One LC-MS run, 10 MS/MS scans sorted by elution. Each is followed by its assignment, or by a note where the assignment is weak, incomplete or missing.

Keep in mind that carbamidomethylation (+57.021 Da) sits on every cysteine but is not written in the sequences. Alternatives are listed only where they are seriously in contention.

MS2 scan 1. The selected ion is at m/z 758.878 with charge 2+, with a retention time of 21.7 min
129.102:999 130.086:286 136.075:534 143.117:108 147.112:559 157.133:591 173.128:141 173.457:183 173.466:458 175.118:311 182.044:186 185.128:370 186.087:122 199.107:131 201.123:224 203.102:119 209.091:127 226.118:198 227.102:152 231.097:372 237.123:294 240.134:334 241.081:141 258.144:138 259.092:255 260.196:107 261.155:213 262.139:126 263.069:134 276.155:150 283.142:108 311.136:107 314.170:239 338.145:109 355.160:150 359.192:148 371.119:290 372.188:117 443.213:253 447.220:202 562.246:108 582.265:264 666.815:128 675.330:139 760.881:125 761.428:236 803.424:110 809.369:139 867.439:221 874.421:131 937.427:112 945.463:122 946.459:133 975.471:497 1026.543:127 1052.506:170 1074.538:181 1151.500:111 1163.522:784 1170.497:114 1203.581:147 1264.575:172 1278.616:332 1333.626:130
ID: not identified
Measured neutral mass: 1515.741 Da

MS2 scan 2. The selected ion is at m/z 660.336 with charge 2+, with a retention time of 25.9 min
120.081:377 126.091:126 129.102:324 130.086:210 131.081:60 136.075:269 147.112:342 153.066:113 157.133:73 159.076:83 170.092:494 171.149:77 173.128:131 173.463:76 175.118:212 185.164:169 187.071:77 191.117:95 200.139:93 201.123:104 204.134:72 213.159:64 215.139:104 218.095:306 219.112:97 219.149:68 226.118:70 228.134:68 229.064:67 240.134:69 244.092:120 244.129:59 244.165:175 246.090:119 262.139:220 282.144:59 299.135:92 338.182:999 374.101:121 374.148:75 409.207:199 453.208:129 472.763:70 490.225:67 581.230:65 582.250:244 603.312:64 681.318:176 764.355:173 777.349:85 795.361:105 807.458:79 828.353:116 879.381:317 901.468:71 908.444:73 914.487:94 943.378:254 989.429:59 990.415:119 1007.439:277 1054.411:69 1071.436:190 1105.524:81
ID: ADGEHATLIFDK selected as M+3 [probable]
Share of listed intensity explained: 26%
Cleavages seen: 9 of 11
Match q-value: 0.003
Measured neutral mass: 1318.657 Da (M+3 peak)
Order not fixed by the main ion series: A1-D2, T7-L8
Peak assignments:
imm F 120.081
y1-H2O 129.102
y1-NH3 130.086
y1 147.112
a2 159.076
b2 187.071
b3 244.092
y2-H2O 244.129
y2 262.139
y3 409.207
y8++ 472.763
b6 581.230
b8-H2O 777.349
b8 795.361
y7 807.458
b9 908.444

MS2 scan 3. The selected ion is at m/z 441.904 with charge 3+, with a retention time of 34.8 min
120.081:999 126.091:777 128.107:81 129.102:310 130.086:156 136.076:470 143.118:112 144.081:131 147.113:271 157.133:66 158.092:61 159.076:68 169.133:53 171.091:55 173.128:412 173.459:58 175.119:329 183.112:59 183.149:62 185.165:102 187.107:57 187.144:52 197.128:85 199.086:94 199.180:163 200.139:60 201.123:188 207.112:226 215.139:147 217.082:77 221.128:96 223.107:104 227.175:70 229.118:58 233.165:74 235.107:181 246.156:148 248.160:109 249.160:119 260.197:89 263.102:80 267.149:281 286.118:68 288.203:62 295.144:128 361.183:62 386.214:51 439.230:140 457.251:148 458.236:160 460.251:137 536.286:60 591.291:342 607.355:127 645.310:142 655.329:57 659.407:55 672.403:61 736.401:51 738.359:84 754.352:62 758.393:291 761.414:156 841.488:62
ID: SIDFVSEKLER selected as M+1 [outside chance]
Measured neutral mass: 1322.690 Da (M+1 peak)
Peak assignments:
imm F 120.081
y1-NH3 158.092
a2 173.128
y1 175.119
b2-H2O 183.112
b2 201.123
y6 761.414

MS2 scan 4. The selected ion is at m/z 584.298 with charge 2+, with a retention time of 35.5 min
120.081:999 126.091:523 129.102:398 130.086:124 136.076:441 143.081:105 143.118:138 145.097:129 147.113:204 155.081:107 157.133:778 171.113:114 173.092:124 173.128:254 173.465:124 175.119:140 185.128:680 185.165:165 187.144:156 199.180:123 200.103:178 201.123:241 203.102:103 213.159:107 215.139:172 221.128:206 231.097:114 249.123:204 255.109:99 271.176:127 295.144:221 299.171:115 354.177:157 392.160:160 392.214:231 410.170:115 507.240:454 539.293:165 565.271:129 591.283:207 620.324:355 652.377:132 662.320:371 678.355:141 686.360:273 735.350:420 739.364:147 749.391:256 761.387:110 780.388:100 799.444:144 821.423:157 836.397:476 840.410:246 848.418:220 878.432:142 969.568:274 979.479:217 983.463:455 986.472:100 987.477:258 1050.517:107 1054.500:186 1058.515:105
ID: LAFTDIN[+0.9840]GTSK [secure]
Share of listed intensity explained: 39%
Cleavages seen: 8 of 10
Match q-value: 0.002
Measured neutral mass: 1166.581 Da
Order not fixed by the main ion series: G8-S10
Peak assignments:
imm F 120.081
y1-H2O 129.102
y1-NH3 130.086
y1 147.113
a2 157.133
b2 185.128
y4 392.214
y5 507.240
y6 620.324
y7 735.350
y8 836.397
y9 983.463
y10 1054.500

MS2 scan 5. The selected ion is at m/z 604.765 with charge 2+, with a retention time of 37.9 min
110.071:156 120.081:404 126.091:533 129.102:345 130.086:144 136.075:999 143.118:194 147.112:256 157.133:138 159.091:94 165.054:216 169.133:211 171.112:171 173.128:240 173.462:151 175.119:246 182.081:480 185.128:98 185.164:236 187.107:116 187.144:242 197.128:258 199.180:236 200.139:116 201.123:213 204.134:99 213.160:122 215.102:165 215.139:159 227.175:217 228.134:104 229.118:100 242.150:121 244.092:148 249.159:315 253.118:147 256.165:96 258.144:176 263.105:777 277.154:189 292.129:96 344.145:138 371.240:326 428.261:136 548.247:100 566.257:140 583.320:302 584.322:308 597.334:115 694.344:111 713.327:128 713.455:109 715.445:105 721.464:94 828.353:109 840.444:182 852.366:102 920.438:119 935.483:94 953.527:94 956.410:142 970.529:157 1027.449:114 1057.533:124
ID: EHGLEFDQAY [favoured]
Measured neutral mass: 1207.515 Da
Peak assignments:
imm H 110.071
imm F 120.081
imm Y 136.075
y1 182.081
y2 253.118
b5-H2O 548.247
b5 566.257
b6 713.327
b7 828.353
b8 956.410
b9 1027.449

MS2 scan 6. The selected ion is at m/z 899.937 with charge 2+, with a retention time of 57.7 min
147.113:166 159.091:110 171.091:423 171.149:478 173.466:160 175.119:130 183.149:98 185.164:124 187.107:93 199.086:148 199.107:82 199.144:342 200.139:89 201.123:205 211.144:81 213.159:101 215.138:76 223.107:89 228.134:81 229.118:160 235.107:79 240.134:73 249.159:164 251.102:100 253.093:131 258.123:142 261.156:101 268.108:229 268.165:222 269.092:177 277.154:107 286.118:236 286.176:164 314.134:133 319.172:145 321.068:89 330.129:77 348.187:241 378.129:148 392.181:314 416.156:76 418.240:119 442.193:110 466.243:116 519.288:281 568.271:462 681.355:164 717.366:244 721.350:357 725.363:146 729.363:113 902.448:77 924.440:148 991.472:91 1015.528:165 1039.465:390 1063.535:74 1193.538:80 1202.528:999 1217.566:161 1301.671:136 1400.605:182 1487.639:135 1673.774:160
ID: LYDLVNDGSVPFTNDK selected as M+2 [uncertain]
Measured neutral mass: 1797.859 Da (M+2 peak)
Peak assignments:
y1 147.113
a2 249.159
b2 277.154
b3 392.181
y6 721.350
y11 1193.538

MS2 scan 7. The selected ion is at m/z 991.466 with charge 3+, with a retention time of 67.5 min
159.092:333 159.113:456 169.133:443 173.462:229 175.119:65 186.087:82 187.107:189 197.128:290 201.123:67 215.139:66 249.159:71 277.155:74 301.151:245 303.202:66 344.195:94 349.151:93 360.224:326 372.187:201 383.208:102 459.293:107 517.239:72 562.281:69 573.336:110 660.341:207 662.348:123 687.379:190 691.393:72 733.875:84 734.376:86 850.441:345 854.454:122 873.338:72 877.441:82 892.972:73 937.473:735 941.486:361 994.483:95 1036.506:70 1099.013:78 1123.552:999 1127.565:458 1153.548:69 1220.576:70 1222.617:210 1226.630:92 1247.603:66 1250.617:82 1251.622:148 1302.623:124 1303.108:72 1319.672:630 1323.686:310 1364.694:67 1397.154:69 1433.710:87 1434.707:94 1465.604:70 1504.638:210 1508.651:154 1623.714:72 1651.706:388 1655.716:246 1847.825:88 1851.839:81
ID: SVNAYMLGEHGDTEFPVWSYNNVGGVK selected as M+2 [secure]
Share of listed intensity explained: 66%
Cleavages seen: 14 of 26
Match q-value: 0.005
Measured neutral mass: 2971.376 Da (M+2 peak)
Order not fixed by the main ion series: S1-V2, Y5-E14, G25-K27
Peak assignments:
imm W 159.092
a2 159.113
int. PV-CO 169.133
int. NA 186.087
b2 187.107
int. PV 197.128
b3 301.151
y3 303.202
y7++ 344.195
int. NAY 349.151
y4 360.224
b4 372.187
int. PVW 383.208
y5 459.293
b5-H2O 517.239
y10++ 562.281
y6 573.336
y12++ 660.341
y7 687.379
y13++ 733.875
y13++ 13C 734.376
y8 850.441
y9 937.473
y10 1123.552
y11 1222.617
y12 1319.672
b14 1504.638
a15 1623.714
b15 1651.706
b17 1847.825
y17-NH3 1851.839

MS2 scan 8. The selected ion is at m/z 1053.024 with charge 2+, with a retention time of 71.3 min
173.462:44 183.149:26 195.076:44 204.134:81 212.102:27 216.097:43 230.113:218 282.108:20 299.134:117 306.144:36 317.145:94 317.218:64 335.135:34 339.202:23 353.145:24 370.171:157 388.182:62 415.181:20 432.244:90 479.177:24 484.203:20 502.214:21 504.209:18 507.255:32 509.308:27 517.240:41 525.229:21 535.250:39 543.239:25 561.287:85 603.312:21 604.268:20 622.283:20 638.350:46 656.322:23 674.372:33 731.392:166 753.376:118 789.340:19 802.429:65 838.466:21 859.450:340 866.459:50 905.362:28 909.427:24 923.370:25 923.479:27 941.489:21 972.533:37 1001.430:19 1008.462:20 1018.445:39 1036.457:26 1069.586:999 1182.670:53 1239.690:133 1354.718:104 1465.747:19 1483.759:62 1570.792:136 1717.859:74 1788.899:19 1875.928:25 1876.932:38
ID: unidentified
Measured neutral mass: 2104.033 Da

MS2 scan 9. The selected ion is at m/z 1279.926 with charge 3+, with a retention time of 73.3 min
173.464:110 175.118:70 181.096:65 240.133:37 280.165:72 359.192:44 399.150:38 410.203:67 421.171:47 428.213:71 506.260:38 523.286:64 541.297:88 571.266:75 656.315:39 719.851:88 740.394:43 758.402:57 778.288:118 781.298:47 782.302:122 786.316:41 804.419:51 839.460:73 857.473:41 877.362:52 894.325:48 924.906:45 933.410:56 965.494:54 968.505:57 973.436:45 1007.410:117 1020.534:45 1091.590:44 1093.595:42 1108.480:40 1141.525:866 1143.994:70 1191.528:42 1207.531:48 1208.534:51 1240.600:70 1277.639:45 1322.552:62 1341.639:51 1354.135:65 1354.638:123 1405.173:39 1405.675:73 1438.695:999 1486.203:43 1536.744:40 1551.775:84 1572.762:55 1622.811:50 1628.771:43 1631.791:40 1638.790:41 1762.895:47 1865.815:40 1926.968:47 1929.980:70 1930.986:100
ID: EYHEGDYISLDGTTGNIYGEALPTVPASTEGGYFGR selected as M+1 [probable]
Share of listed intensity explained: 54%
Cleavages seen: 14 of 35
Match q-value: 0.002
Measured neutral mass: 3836.756 Da (M+1 peak)
Order not fixed by the main ion series: E1-Y7, S9-L10, G12-I17, Y18-E20, P26-A27, S28-E30, G31-G35
Peak assignments:
y1 175.118
int. YGEA 421.171
y11++ 571.266
y6 656.315
y14++ 719.851
b7 894.325
b17-NH3++ 924.906
b17++ 933.410
y9 973.436
b8 1007.410
y11 1141.525
b22-NH3++ 1191.528
b10 1207.531
b10 13C 1208.534
y12 1240.600
b11 1322.552
y13 1341.639
y14 1438.695
y15 1551.775
y16 1622.811
b17 1865.815

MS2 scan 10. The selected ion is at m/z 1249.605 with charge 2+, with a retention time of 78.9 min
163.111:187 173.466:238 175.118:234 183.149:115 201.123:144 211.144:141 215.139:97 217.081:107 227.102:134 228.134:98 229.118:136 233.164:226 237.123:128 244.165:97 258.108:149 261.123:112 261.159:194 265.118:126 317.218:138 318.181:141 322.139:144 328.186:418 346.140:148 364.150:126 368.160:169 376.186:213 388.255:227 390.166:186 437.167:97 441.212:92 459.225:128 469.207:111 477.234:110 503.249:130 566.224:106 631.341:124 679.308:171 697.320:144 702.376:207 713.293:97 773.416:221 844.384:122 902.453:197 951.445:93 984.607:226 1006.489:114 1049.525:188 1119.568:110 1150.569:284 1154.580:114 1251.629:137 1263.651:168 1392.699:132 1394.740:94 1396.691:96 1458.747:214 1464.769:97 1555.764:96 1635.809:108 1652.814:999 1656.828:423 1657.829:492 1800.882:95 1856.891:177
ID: LFDTYGFPYELTFEAAQDAGLK selected as M+2 [secure]
Share of listed intensity explained: 55%
Cleavages seen: 17 of 21
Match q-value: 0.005
Measured neutral mass: 2497.195 Da (M+2 peak)
Order not fixed by the main ion series: L1-F2, Q17-D18, G20-K22
Peak assignments:
int. LT 215.139
int. DT 217.081
a2 233.164
int. TY-CO 237.123
int. PY 261.123
b2 261.159
int. TY 265.118
y3 317.218
int. TYG 322.139
int. FDT-H2O 346.140
int. FDT 364.150
int. YGF 368.160
b3 376.186
y4 388.255
int. PYE 390.166
int. DTYG 437.167
b4-H2O 459.225
int. TYGF 469.207
b4 477.234
int. PYEL 503.249
y6 631.341
b6-H2O 679.308
b6 697.320
y7 702.376
y8 773.416
b7 844.384
y9 902.453
y10 1049.525
y11 1150.569
y12 1263.651
y13 1392.699
y14 1555.764
y15 1652.814
y17 1856.891

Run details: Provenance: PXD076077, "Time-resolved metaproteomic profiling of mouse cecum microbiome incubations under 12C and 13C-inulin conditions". Mouse cecal microbial communities were incubated anaerobically in diluted medium with inulin, either unlabeled or uniformly 13C-labeled, to trace substrate assimilation into proteins by proteomic stable isotope probing. Samples were taken over a 24-hour time course (0–24 h) with biological replicates and analysed by label-free metaproteomics. The proteins had been digested by trypsin. Measured on Orbitrap Fusion (HCD).